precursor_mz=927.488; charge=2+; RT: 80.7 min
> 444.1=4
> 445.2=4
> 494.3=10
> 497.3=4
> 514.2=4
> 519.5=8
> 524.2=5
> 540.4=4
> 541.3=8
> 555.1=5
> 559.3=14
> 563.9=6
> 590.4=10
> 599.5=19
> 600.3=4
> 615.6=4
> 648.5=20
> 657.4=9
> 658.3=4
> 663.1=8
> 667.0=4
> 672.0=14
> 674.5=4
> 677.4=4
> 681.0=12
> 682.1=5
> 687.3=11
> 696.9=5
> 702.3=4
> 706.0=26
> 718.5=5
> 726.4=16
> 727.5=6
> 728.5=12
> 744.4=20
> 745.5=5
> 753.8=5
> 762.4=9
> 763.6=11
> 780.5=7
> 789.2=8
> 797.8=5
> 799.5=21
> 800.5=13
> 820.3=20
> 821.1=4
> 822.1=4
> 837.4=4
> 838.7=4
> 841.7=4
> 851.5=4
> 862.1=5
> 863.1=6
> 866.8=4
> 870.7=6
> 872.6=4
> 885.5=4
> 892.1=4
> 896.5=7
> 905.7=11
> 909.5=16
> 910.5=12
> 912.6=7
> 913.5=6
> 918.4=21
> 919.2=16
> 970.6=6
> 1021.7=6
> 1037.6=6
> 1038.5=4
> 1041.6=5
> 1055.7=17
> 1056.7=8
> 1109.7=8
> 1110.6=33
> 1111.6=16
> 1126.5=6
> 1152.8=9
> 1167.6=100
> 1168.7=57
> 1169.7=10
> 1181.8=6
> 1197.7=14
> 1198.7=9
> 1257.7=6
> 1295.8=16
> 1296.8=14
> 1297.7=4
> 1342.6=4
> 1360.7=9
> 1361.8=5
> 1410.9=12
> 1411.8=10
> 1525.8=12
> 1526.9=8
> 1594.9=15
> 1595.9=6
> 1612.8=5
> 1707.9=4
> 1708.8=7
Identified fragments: 494.3 is y4, 657.4 is y5, 728.5 is y6, 799.5 is y7, 912.6 is y8, 1110.6 is y10, 1167.6 is y11, 1295.8 is y12, 648.5 is y12(2+), 1410.9 is y13, 706.0 is y13(2+), 1525.8 is y14, 763.6 is y14(2+), 820.3 is y15(2+), 870.7 is y16(2+), 444.1 is b4, 559.3 is b5, 687.3 is b6, 744.4 is b7, 1055.7 is b10, 1126.5 is b11, 1197.7 is b12, 599.5 is b12(2+), 1360.7 is b13, 681.0 is b13(2+), 762.4 is b14(2+), 1594.9 is b15, 1707.9 is b16, 541.3 is b5-H2O, 726.4 is b7-H2O, 1037.6 is b10-H2O, 1109.7 is b11-NH3, 1342.6 is b13-H2O, 918.4 is precursor-H2O(2+), 658.3 is y5 iso1, 745.5 is b7 iso1, 800.5 is y7 iso1, 1056.7 is b10 iso1, 1111.6 is y10 iso1, 1168.7 is y11 iso1, 1198.7 is b12 iso1, 1296.8 is y12 iso1, 1361.8 is b13 iso1, 1411.8 is y13 iso1, 1526.9 is y14 iso1, 1595.9 is b15 iso1
Sequence: [+57.0215]-GTLDDKGPTIAAYYAIK (70%); alternatively something else (30%)
Neutral mass: 1852.961 Da

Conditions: Organism(s): Staphylococcus aureus subsp. aureus str. Newman. Sample conditions: strain: Newman; material: cells; medium: chemically defined medium without methionine; treatment: methionine addition after methionine deprivation; dose: 10 mM methionine; time: 60 min after methionine addition; method: Orbitrap Elite, label-free. Proteolysis: trypsin. MS/MS fragmentation: CID. Expect fragment mass errors of up to 0.5 m/z.